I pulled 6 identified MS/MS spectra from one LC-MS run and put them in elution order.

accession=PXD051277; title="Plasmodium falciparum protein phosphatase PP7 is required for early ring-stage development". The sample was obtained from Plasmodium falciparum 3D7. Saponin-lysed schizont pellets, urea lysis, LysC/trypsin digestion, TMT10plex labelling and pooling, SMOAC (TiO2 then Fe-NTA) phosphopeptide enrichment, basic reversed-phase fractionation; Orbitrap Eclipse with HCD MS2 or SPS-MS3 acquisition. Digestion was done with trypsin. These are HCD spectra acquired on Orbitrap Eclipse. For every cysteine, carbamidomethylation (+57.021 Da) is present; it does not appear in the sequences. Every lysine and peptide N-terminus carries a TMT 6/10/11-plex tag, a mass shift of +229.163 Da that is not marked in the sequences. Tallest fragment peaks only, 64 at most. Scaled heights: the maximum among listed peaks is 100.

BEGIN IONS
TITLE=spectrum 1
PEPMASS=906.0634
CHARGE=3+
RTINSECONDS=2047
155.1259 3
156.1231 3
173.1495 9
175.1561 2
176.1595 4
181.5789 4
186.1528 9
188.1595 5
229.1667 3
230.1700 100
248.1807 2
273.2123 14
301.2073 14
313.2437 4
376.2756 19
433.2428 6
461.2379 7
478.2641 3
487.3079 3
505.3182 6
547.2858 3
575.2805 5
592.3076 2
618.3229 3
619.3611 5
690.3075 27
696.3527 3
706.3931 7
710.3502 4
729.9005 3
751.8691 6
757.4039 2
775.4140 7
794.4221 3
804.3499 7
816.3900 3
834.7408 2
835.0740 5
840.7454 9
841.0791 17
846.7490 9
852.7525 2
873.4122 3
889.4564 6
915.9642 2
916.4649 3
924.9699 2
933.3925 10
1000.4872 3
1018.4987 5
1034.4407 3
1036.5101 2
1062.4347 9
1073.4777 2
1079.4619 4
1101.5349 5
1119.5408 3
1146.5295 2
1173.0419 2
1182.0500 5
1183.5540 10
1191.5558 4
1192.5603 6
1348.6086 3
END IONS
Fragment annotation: y1 (376.2756), y2 (505.3182), y3 (619.3611), y4 (706.3931), b1 (301.2073), b2 (461.2379), b3 (575.2805), b4 (690.3075), b5 (804.3499), b6 (933.3925), b7 (1062.4347), b8^2+ (710.3502), y2-H2O (487.3079), y5-H3PO4 (775.4140), y6-H3PO4 (889.4564), y7-H3PO4 (1018.4987), b9-H3PO4^2+ (751.8691), b10-H3PO4^2+ (816.3900), a1 (273.2123), a2 (433.2428), a3 (547.2858), a7 (1034.4407), parent-H3PO4^3+ (873.4122), intact tag (230.1700)
Peptide call: ACNDNEEKT(+79.97)ENS(+79.97)SNEK (90%); else ACNDNEEKT(+79.97)ENSS(+79.97)NEK (5%)

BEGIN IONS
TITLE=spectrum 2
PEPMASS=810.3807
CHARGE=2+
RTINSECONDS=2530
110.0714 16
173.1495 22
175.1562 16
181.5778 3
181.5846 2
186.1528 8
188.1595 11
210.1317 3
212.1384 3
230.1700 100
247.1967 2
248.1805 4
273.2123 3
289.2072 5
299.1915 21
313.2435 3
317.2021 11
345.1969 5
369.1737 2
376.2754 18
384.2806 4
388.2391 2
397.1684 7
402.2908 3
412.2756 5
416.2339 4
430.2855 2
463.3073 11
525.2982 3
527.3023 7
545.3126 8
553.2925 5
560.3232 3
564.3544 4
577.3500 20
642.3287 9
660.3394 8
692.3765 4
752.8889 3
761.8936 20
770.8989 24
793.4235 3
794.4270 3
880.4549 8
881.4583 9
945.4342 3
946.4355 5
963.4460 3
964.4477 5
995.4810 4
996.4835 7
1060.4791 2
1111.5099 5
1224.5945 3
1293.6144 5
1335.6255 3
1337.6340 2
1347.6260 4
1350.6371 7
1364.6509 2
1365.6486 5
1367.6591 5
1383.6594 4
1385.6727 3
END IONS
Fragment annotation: y1 (376.2754), y2 (463.3073), y3 (577.3500), y4 (692.3765), y5 (793.4235), y6 (880.4549), y7 (995.4810), b1 (397.1684), y3-NH3 (560.3232), b2-H3PO4 (412.2756), b3-H3PO4 (527.3023), b4-H3PO4 (642.3287), b7-H3PO4 (945.4342), a1 (369.1737), intact tag (230.1700)
Peptide call: S(+79.97)IDDSTDNSK (95%); else SIDDS(+79.97)TDNSK (5%)

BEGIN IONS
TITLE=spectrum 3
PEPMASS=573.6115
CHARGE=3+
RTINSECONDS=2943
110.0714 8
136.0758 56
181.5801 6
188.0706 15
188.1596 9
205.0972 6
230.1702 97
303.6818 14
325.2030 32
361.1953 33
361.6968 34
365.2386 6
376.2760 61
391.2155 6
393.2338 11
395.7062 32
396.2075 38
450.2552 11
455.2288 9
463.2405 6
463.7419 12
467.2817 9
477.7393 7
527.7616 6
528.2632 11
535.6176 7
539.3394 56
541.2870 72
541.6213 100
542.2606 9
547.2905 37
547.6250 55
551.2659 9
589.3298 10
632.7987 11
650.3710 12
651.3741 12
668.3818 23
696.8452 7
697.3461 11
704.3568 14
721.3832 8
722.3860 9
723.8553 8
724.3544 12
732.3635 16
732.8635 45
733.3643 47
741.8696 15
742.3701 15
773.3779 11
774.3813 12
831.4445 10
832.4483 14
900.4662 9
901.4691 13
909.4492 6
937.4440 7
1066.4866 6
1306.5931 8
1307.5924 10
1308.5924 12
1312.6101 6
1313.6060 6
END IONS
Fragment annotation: y1 (376.2760), y2 (539.3394), y3 (668.3818), y4 (831.4445), b1 (393.2338), b2 (450.2552), b3^2+ (303.6818), b4 (721.3832), b4^2+ (361.1953), y3-H2O (650.3710), y5-H3PO4 (900.4662), y8-H2O (1308.5924), b3-NH3 (589.3298), b4-NH3 (704.3568), b5-H3PO4^2+ (395.7062), a1 (365.2386), imm Y (136.0758), intact tag (230.1702)
Peptide call: YGRDS(+79.97)YEYK (99%)

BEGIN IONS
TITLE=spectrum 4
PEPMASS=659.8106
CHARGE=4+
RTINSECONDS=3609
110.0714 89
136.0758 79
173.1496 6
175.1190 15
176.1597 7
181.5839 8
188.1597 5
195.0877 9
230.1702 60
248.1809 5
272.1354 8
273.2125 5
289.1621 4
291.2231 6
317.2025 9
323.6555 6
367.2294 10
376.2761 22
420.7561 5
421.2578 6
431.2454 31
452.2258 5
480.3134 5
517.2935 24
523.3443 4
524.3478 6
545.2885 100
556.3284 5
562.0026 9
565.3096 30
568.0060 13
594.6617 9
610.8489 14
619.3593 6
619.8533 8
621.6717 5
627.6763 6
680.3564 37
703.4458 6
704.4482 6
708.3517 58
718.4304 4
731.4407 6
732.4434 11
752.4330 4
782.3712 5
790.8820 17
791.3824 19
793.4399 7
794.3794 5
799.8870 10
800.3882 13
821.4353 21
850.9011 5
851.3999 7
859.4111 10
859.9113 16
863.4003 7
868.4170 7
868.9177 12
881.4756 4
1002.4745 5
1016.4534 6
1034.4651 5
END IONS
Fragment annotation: y1 (175.1190), y2 (289.1621), y3 (452.2258), y4 (565.3096), y6 (794.3794), b1 (317.2025), b2 (431.2454), b3 (545.2885), b4 (708.3517), b5 (821.4353), y2-NH3 (272.1354), y7-H3PO4 (863.4003), y13-H3PO4^2+ (790.8820), y14-H3PO4^2+ (859.4111), a3 (517.2935), a4 (680.3564), a5 (793.4399), internal-HG (195.0877), imm H (110.0714), imm Y (136.0758), intact tag (230.1702), y13-H3PO4^2+ iso1 (791.3824), y14-H3PO4^2+ iso1 (859.9113)
Peptide call: SNNYIHGNNYIRS(+79.97)NDLYNR (99%)

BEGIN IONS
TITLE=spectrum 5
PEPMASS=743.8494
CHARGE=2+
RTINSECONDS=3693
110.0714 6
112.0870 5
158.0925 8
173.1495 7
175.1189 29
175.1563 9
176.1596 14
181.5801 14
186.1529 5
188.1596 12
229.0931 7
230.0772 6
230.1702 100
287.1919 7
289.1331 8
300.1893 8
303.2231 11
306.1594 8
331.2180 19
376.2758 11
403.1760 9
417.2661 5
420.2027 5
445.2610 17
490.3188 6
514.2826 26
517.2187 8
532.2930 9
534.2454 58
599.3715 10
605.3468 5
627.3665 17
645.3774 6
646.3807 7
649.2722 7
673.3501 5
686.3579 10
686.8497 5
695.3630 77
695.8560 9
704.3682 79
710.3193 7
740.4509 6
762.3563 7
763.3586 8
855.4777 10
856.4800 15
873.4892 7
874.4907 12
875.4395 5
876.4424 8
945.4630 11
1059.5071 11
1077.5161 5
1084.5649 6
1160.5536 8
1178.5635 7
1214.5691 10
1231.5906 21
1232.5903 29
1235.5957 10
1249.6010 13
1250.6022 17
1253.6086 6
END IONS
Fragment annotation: y1 (175.1189), y2 (306.1594), y3 (420.2027), y4 (534.2454), y5 (649.2722), y6 (762.3563), y7 (875.4395), b1 (331.2180), b2 (445.2610), y1-NH3 (158.0925), y2-NH3 (289.1331), y3-NH3 (403.1760), y4-NH3 (517.2187), b3-H3PO4 (514.2826), b4-H3PO4 (627.3665), b5-H3PO4 (740.4509), b6-H3PO4 (855.4777), a1 (303.2231), a2 (417.2661), imm R-NH3 (112.0870), intact tag (230.1702)
Peptide call: TNS(+79.97)IIDNNMR (99%)

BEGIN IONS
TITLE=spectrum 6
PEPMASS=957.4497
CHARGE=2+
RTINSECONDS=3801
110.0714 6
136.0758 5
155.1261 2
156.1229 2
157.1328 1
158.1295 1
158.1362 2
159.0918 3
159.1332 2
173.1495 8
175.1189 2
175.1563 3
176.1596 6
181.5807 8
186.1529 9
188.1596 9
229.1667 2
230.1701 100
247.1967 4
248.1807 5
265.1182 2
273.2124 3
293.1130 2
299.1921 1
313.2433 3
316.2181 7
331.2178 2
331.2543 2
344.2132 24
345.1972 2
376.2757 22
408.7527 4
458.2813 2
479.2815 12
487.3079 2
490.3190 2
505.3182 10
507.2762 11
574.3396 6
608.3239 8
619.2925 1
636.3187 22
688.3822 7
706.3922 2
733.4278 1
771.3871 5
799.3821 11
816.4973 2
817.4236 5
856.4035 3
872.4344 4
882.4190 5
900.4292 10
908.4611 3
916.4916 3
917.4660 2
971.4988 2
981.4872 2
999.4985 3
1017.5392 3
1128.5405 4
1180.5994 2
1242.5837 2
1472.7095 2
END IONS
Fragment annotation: y1 (376.2757), y2 (505.3182), b1 (344.2132), b2 (507.2762), b3 (636.3187), b4 (799.3821), b5 (900.4292), b6 (999.4985), b7 (1128.5405), b8 (1242.5837), y2-H2O (487.3079), y3-H3PO4 (574.3396), y4-H3PO4 (688.3822), y5-H3PO4 (817.4236), y6-H3PO4 (916.4916), y7-H3PO4 (1017.5392), y8-H3PO4 (1180.5994), y10-H3PO4 (1472.7095), b3-NH3 (619.2925), b5-H2O (882.4190), b6-H2O (981.4872), a1 (316.2181), a2 (479.2815), a3 (608.3239), a4 (771.3871), a5 (872.4344), a6 (971.4988), parent-H3PO4^2+ (908.4611), internal-YT (265.1182), internal-YE (293.1130), imm Y (136.0758), intact tag (230.1701)
Peptide call: NYEYTVENS(+79.97)EK (99%)